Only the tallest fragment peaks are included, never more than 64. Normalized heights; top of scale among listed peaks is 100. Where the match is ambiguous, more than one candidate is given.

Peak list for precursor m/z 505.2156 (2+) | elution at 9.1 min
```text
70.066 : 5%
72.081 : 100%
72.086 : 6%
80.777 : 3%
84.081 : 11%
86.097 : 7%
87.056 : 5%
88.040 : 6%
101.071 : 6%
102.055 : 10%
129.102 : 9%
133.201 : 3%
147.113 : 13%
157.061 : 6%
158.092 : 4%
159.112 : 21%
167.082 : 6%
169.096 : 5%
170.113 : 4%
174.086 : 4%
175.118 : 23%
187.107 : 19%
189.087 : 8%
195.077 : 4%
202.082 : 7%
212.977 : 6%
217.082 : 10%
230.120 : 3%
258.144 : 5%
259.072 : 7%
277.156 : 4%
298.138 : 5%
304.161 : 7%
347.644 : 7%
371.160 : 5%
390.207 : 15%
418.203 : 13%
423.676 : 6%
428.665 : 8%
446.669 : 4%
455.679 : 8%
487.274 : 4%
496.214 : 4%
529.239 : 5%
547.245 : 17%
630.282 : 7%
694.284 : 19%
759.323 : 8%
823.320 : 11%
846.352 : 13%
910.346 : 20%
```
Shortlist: {"VSEM(ox)ENER": "99%"}
Modifications: oxidation on M4
Chemical formula: C38H64N12O18S
Precursor error: -1.6 ppm
Backbone bonds with an ion: 7 of 7
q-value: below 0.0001
Source protein: PPFIA binding protein 1 (PPFIBP1, F1MQQ8)
Position in protein: 214-221
Species: Bos taurus
Fragment ions: immonium V (72.081), immonium N (87.056), immonium E (102.055), y1-NH3 (158.092), a2 (159.112), b2-H2O (169.096), y1 (175.118), b2 (187.107), SE-CO internal (189.087), SE internal (217.082), b3-H2O (298.138), y2 (304.161), y5^2+ (347.644), y3 (418.203), y7^2+ (455.679), precursor-H2O^2+ (496.214), y4-H2O (529.239), y4 (547.245), y5-CH4SO (630.282), y5 (694.284), y6-CH4SO (759.323), y6 (823.320), y7-CH4SO (846.352), y7 (910.346)

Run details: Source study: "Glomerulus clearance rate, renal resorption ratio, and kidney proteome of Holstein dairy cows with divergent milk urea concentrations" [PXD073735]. Taxon: Bos taurus. Recorded for this sample: strain: German Holstein; material: kidney cortex and medulla; medium: total mixed ration, 15% crude protein. Cleaved with trypsin. These spectra were measured on Q Exactive HF.